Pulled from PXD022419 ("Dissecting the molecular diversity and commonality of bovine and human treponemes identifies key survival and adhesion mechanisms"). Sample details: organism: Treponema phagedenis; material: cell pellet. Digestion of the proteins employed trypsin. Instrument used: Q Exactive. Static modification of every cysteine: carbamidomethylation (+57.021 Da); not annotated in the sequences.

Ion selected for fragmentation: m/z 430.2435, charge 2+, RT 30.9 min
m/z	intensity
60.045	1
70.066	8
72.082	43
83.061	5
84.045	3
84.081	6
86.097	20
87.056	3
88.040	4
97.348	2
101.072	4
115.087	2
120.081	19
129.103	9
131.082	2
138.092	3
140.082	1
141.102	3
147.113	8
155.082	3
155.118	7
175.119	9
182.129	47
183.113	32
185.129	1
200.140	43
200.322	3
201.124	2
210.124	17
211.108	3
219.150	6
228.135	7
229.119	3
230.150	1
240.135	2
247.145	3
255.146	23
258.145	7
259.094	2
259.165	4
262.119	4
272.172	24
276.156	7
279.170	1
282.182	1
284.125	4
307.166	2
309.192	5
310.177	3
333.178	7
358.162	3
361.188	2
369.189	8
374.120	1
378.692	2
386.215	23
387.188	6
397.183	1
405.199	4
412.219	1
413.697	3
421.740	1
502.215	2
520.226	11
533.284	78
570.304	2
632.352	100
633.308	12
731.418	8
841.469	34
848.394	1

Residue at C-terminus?
Arginine, written R.

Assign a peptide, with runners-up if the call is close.
QVVFNPR (very strong, 99%)

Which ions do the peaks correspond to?
632.352 [y5] | 533.284 [y4] | 72.082 [Imm-V] | 200.140 [a2] | 272.172 [y2] | 386.215 [y3] | 255.146 [y2-NH3] | 120.081 [Imm-F] | 210.124 [b2-H2O] | 175.119 [y1] | 369.189 [y3-NH3] | 731.418 [y6] | 70.066 [Imm-P] | 228.135 [b2] | 219.150 [int VF-CO] | 309.192 [b3-H2O] | 262.119 [int FN] | 101.072 [a1] | 247.145 [int VF] | 211.108 [b2-NH3] | 84.045 [Imm-Q-NH3] | 310.177 [b3-NH3] | 87.056 [Imm-N] | 570.304 [b5-H2O] | 361.188 [int VFN]

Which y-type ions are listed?
y1, y2, y3, y4, y5 and y6.

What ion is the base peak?
m/z 632.352 is due to y5, that is, the last 5 residues (VFNPR), charge 1+.

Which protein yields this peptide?
Chaperone protein HtpG (htpG, A0AAE6M825, Treponema phagedenis), residues 55 to 61.